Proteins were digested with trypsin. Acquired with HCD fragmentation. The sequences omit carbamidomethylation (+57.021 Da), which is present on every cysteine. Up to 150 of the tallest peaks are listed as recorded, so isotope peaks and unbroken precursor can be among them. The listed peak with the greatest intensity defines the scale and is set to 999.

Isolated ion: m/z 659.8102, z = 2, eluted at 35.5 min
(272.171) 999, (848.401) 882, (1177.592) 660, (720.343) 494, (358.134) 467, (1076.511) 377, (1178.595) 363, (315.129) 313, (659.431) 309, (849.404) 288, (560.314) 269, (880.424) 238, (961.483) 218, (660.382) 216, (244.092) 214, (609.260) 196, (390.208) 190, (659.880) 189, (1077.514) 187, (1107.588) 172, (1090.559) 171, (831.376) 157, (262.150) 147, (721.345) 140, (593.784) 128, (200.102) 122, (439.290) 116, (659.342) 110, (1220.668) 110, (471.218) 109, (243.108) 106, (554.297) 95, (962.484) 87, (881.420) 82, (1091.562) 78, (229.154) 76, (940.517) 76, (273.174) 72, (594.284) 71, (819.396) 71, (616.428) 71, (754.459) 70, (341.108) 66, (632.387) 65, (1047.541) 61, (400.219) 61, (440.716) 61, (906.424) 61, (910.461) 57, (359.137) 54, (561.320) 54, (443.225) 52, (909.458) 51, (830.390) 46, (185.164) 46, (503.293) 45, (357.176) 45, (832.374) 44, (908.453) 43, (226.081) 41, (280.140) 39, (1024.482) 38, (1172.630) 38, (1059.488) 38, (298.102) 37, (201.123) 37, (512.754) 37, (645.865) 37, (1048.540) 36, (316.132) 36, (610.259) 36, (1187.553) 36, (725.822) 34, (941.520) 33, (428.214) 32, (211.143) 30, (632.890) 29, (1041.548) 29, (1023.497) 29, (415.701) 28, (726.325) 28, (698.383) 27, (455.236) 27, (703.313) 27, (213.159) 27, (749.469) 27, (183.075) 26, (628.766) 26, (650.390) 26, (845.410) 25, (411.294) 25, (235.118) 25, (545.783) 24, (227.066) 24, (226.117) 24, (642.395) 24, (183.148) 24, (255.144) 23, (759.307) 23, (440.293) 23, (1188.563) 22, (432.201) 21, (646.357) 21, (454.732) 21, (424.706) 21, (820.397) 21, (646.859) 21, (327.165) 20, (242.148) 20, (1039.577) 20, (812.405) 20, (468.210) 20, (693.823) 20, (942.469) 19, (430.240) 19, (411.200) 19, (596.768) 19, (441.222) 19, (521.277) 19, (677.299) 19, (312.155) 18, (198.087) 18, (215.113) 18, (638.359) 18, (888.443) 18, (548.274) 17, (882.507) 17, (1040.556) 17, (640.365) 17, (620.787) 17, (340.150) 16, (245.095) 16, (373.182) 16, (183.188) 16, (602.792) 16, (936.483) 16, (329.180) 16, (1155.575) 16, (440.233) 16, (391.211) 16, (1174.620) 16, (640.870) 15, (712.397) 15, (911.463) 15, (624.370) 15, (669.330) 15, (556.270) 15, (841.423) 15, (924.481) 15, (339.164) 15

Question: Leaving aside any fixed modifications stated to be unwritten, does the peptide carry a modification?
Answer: Yes, report carbamylation on the N-terminus.

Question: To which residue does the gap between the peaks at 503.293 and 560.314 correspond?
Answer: Spacing 57.021 -> glycine (G), residue mass 57.021.

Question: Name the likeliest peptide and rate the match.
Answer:
1. (carb)-AQDIQCGLQSR | high

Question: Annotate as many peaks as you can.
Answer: a(2)+ 215.113; b(2)-NH3+ 226.081; int IQ 242.148; b(2)+ 243.108; int QD 244.092; int QD isotope 245.095; y(2)+ 262.150; int LQS 329.180; b(3)-NH3+ 341.108; int QDI 357.176; b(3)+ 358.134; b(3)+ isotope 359.137; y(3)-NH3+ 373.182; y(3)+ 390.208; y(3)+ isotope 391.211; y(7)-H2O++ 415.701; y(7)++ 424.706; a(4)+ 443.225; b(4)+ 471.218; y(4)+ 503.293; y(5)+ 560.314; y(5)+ isotope 561.320; y(10)-H2O++ 593.784; y(10)-H2O++ isotope 594.284; y(10)++ 602.792; y(6)-NH3+ 703.313; y(6)+ 720.343; y(6)+ isotope 721.345; b(6)+ 759.307; y(7)-H2O+ 830.390; y(7)-NH3+ 831.376; y(7)-NH3+ isotope 832.374; y(7)+ 848.401; y(7)+ isotope 849.404; y(8)+ 961.483; y(8)+ isotope 962.484; y(9)-NH3+ 1059.488; y(9)+ 1076.511; y(9)+ isotope 1077.514; y(10)-NH3+ 1187.553; y(10)-NH3+ isotope 1188.563